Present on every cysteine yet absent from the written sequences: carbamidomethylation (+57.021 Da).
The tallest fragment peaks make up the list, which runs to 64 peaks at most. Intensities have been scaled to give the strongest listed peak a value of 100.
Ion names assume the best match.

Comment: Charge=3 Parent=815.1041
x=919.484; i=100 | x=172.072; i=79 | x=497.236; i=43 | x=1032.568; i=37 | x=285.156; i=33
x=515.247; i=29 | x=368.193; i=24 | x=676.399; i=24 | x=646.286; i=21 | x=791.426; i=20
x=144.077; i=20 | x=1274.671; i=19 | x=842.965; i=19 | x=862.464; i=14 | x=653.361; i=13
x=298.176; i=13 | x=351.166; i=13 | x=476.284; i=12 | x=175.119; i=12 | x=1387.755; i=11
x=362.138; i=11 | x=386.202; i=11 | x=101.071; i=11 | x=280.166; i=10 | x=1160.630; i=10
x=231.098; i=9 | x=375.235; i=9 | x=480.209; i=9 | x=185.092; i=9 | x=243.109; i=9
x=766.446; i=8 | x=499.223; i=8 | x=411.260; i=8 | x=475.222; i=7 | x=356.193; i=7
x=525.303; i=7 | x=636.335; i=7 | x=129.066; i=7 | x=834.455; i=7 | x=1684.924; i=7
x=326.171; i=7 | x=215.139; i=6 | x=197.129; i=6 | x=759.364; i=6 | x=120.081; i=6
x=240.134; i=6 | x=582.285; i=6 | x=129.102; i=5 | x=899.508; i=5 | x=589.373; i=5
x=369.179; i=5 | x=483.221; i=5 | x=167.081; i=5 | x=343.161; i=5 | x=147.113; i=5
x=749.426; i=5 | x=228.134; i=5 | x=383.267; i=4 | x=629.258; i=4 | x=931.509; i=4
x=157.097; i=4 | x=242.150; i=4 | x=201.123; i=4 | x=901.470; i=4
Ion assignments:
ion	m/z
y1 +R	175.119
y3 +SL	375.235
y4 +T	476.284
y5 +L	589.373
y6 +S	676.399
y7 +D	791.426
y8 +A	862.464
y9 +G	919.484
y10 +L	1032.568
y11 +Q	1160.630
y12 +N	1274.671
y13 +L	1387.755
y16 +PSI	1684.924
y16++	842.965
y17++ +L	899.508
b1 +[+43.0058]-Q	172.072
b2 +L	285.156
b3 +T	386.202
b4 +E	515.247
b5 +M	646.286
b6 +L	759.364
y9-H2O	901.470
y16-NH3++	834.455
b3-H2O	368.193
b3-NH3	369.179
b4-H2O	497.236
b5-NH3	629.258
a1	144.077
internal-GA	129.066
internal-PS-CO	157.097
internal-PS-H2O	167.081
internal-PS	185.092
internal-LT-H2O	197.129
internal-SI	201.123
internal-LT	215.139
internal-LN	228.134
internal-TE	231.098
internal-QL	242.150
internal-NQ	243.109
internal-LPS-H2O	280.166
internal-LPS	298.176
internal-LNQ	356.193
internal-TEM	362.138
internal-LPSI	411.260
internal-LTEM	475.222
internal-PSILN	525.303
internal-PSILNQ	653.361
imm. Q	101.071
Best candidate: [+43.0058]-QLTEMLPSILNQLGADSLTSLR (firm)
PTMs: carbamylation on the N-terminus
Molecular formula: C104H179N29O36S
Error: +4.8 ppm
Bonds covered: 18 of 21
From protein: Transcription factor BTF3 (BTF3, P20290)
Position in protein: 142-163
Organism: Homo sapiens
Neutral mass: 2442.290 Da

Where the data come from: The sample is from Homo sapiens. Conditions of this sample: material: cell line; strain: KURAMOCHI. The protease here was trypsin. Fragmentation | HCD.